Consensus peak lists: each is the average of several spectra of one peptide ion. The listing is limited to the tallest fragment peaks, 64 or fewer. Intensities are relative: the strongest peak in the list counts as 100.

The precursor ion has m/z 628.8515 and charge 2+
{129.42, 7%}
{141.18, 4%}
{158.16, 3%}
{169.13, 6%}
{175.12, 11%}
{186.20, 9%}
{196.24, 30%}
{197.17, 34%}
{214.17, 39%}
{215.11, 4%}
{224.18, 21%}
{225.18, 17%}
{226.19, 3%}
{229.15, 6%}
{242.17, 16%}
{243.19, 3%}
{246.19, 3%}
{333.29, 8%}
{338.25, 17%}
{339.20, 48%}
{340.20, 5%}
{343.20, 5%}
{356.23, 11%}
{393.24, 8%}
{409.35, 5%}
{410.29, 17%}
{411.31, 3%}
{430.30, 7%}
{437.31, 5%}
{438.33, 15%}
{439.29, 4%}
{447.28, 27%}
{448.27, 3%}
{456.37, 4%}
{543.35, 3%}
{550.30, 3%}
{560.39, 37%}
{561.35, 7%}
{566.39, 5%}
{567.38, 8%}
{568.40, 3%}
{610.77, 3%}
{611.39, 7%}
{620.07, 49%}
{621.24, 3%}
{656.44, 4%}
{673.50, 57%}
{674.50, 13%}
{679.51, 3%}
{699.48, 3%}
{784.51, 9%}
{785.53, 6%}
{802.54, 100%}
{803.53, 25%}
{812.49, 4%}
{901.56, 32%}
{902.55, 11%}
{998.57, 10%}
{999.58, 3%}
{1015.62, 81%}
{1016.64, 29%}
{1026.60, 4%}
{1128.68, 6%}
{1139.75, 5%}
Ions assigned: 175.12: y1 | 246.19: y2 | 333.29: y3 | 447.28: y4 | 560.39: y5 | 673.50: y6 | 802.54: y7 | 901.56: y8 | 1015.62: y9 | 1128.68: y10 | 242.17: b2 | 356.23: b3 | 158.16: y1-NH3 | 229.15: y2-NH3 | 430.30: y4-NH3 | 543.35: y5-NH3 | 656.44: y6-NH3 | 784.51: y7-H2O | 998.57: y9-NH3 | 224.18: b2-H2O | 338.25: b3-H2O | 339.20: b3-NH3 | 437.31: b4-H2O | 438.33: b4-NH3 | 566.39: b5-H2O | 567.38: b5-NH3 | 679.51: b6-H2O | 214.17: a2 | 620.07: precursor-H2O²⁺ | 439.29: b4-NH3 iso1 | 448.27: y4 iso1 | 561.35: y5 iso1 | 568.40: b5-NH3 iso1 | 674.50: y6 iso1 | 803.53: y7 iso1 | 902.55: y8 iso1 | 999.58: y9-NH3 iso1 | 1016.64: y9 iso1
Best hit: QLNVELINSAR
How sure: near certain
Other contenders: none in contention
Mods: none | Theoretical neutral mass: 1255.6884 Da | Share of listed intensity explained: 78% | Bond coverage: 10 of 10 | Residues the ladder does not order: none

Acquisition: The sample originates from Zea mays. Fragmented by HCD. The fragment scans are low resolution (about ±0.5 m/z).